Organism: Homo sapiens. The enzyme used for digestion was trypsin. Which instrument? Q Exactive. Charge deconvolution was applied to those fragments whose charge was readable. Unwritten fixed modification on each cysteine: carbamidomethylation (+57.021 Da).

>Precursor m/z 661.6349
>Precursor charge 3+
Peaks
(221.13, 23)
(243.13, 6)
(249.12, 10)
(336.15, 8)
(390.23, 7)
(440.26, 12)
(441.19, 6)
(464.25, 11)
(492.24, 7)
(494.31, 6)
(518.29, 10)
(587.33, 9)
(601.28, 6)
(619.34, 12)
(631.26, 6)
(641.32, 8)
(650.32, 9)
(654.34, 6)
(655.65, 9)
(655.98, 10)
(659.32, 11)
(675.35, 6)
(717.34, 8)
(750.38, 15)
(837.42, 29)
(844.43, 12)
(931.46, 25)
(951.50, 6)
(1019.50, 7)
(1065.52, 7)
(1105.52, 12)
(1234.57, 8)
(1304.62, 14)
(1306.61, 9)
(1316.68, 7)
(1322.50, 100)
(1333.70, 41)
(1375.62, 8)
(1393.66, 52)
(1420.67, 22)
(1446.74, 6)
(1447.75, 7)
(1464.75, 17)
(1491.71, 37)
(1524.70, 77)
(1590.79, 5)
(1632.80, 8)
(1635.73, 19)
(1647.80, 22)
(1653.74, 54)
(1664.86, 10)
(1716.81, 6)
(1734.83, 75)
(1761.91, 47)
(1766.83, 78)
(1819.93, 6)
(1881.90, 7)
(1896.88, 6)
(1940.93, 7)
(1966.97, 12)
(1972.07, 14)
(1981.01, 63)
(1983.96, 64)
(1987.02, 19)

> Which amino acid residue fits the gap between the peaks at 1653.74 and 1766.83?
The residue mass of leucine or isoleucine (L/I) is 113.08, which matches the gap of 113.09.

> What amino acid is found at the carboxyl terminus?
K, lysine.

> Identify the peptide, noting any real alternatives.
1. SELEMAQEDLSMTQKDK: 0.99

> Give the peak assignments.
390.23 → y(3)
441.19 → b(4)-H2O
518.29 → y(4)
619.34 → y(5)
750.38 → y(6)
837.42 → y(7)
1065.52 → y(9)
1304.62 → y(11)-H2O
1393.66 → y(12)
1524.70 → y(13)
1635.73 → y(14)-H2O
1653.74 → y(14)
1766.83 → y(15)

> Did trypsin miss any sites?
n = 1; after K15.

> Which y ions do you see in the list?
y3, y4, y5, y6, y7, y9, y12, y13, y14 and y15.

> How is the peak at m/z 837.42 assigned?
m/z 837.42 is y(7): the last 7 residues (SMTQKDK), charge 1+.

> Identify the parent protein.
Golgin subfamily A member 3 (GOLGA3, Q08378), residues 1330 to 1346.